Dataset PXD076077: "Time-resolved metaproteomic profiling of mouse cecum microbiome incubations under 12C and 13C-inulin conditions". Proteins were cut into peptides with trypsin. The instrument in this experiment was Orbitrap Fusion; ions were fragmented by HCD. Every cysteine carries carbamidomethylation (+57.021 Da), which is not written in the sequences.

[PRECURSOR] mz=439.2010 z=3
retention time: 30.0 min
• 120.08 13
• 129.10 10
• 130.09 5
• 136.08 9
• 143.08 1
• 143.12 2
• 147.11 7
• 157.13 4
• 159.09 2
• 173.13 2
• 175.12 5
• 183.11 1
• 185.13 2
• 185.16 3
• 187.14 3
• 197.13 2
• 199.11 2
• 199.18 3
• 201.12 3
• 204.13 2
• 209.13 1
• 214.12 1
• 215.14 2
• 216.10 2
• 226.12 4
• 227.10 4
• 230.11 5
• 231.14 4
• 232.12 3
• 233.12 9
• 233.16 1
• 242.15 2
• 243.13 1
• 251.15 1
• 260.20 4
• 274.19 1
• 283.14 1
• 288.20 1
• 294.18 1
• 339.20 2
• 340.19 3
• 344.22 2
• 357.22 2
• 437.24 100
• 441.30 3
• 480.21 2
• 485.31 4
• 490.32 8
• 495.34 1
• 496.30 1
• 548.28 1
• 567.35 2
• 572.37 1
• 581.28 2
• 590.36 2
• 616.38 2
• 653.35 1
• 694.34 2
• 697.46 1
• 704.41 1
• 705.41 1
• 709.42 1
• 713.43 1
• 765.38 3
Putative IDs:
- NELGDMCHALR (90%)
Modifications: only the fixed ones
Mass error: +0.2 ppm
Matched intensity: 4%
Bond coverage: 4 of 10
Observed mass: 1314.581 Da
Order not shown by the fragments: N1-L3, G4-C7, H8-A9
Identified fragments: [(175.12, "y1"), (216.10, "a2"), (288.20, "y2"), (480.21, "y8^2"), (496.30, "y4")]